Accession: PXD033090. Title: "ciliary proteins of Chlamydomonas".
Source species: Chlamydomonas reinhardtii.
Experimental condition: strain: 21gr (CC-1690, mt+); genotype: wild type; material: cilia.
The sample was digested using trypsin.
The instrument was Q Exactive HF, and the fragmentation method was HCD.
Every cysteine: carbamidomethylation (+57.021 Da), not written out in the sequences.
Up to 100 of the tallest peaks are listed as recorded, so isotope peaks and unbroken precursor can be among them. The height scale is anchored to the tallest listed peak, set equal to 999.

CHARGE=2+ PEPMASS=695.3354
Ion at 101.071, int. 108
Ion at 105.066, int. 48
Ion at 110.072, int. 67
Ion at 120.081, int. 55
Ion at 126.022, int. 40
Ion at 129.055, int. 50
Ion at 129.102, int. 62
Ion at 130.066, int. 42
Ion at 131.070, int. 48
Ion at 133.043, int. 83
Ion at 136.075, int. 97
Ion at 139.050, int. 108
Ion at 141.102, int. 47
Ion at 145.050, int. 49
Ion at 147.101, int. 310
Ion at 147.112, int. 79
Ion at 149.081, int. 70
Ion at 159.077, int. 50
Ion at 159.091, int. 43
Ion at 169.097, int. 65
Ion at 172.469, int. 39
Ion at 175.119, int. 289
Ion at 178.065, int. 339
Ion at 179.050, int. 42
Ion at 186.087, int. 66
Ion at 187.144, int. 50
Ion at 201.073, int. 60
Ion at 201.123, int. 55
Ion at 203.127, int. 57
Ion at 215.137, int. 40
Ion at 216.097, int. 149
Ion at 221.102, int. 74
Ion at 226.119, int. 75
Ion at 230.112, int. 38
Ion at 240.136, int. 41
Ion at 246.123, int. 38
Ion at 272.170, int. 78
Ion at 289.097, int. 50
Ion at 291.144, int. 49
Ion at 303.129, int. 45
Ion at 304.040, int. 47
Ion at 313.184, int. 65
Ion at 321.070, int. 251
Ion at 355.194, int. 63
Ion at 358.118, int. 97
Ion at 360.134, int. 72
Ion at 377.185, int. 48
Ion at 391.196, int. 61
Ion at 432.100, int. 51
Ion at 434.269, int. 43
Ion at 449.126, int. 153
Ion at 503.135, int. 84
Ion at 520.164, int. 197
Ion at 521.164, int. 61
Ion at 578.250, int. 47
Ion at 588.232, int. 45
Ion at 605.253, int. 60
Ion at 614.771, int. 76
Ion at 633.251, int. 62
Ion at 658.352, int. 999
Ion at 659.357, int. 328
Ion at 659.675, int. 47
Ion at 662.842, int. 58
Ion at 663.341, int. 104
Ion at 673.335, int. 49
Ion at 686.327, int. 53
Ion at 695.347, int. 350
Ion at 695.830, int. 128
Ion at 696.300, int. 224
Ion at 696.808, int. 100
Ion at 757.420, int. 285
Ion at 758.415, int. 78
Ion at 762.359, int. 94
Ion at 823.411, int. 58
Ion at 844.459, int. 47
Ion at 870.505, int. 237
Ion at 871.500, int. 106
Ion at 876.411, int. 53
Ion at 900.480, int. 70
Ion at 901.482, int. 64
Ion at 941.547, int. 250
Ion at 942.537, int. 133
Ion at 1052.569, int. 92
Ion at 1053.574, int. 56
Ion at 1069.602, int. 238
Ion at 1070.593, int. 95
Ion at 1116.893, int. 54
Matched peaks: 175.119 y1 +R, 391.196 y3 +SE, 658.352 y6 +PGI, 757.420 y7 +V, 870.505 y8 +L, 941.547 y9 +A, 1069.602 y10 +Q, 321.070 b2 +CC, 449.126 b3 +Q, 520.164 b4 +A, 633.251 b5 +L, 1052.569 y10-NH3, 432.100 b3-NH3, 503.135 b4-NH3, 133.043 a1, 605.253 a5, 686.327 precursor-H2O++, 201.123 internal IS, 289.097 internal CQ, 360.134 internal CQA, 101.071 Q immonium, 521.164 b4 M+1, 659.357 y6 M+1, 871.500 y8 M+1, 1053.574 y10-NH3 M+1
Candidate: CCQALVPGISER - confident, 99%
Formula: C56H96N18O19S2
Calculated monoisotopic mass: 1388.6541 Da
Precursor error: +1.6 ppm
Share of listed intensity explained: 46%
Backbone bonds with an ion: 7 of 11
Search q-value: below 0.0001
Protein: EF-hand domain-containing protein (CHLRE_01g051050v5, A8HNF2)
Location: 375-386